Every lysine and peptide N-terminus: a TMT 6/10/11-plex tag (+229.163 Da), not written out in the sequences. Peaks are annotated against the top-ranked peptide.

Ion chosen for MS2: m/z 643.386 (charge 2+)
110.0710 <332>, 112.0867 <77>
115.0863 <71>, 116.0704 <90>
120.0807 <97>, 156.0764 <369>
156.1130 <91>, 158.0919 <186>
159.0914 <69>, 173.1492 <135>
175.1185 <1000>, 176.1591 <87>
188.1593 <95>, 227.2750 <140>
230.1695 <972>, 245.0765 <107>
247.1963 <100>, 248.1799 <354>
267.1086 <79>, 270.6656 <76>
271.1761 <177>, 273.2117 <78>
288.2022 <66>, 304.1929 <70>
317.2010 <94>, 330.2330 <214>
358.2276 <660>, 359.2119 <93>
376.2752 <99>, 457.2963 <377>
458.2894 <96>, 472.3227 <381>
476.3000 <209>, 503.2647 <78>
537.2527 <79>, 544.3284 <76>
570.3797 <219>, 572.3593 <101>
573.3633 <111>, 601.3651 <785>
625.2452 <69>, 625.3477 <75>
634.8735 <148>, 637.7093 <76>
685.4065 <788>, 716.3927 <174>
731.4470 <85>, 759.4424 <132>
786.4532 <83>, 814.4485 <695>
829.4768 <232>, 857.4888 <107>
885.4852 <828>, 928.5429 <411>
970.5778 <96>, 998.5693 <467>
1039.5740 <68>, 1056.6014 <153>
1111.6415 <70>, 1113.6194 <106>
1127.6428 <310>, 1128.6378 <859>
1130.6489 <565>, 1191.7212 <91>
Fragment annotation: [(175.1185, "y1"), (288.2022, "y2"), (472.3227, "y4"), (601.3651, "y5"), (716.3927, "y6"), (829.4768, "y7"), (928.5429, "y8"), (358.2276, "b1"), (457.2963, "b2"), (570.3797, "b3"), (685.4065, "b4"), (814.4485, "b5"), (885.4852, "b6"), (998.5693, "b7"), (158.0919, "y1-NH3"), (271.1761, "y2-NH3"), (330.2330, "a1"), (786.4532, "a5"), (857.4888, "a6"), (970.5778, "a7"), (634.8735, "p-NH3^2+"), (245.0765, "int. DE"), (112.0867, "immonium R-NH3"), (230.1695, "cleaved tag")]
Possible identities: {"QVLDEALLR": "high"}
Formula: C54[13C]4H101N14[15N]O17; Theoretical neutral mass: 1284.7604 Da; Matched intensity: 61%; Protein match: Mitochondrial mRNA pseudouridine synthase RPUSD3 (RPUSD3, Q6P087); Location: 288-296; Protein's organism: Homo sapiens; Observed mass: 1284.757 Da

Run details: Sample from Homo sapiens. Experimental condition: strain: SK-MEL-28; material: melanoma cells. The protease used was trypsin. Fragmentation by HCD; spectra measured on Orbitrap Exploris 480.